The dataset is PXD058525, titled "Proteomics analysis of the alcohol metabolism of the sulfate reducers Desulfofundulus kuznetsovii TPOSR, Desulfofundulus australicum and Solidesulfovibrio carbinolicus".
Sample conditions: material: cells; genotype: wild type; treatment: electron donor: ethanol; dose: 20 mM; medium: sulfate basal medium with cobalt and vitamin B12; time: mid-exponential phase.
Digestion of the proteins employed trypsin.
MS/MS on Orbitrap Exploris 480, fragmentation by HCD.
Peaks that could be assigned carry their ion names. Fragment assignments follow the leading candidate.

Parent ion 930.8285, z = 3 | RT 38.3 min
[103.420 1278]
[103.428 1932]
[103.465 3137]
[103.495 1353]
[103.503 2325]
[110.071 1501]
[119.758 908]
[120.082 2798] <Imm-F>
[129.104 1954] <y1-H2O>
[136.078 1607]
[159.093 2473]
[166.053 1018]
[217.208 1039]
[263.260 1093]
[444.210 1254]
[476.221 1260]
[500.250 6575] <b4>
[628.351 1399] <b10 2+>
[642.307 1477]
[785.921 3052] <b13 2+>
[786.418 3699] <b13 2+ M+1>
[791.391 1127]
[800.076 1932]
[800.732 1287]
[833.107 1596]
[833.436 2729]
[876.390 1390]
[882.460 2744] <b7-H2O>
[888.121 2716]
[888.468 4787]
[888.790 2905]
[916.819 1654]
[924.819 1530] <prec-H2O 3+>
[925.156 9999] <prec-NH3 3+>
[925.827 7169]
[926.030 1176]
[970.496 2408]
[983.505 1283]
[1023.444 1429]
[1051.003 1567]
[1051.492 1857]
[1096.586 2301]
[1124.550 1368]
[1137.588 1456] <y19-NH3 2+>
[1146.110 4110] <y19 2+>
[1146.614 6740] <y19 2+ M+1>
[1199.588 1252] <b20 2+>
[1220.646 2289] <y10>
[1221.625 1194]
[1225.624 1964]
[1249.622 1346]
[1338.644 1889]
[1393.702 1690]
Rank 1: RVEDFRPLLESLDARDELNEVFK
How sure: toss-up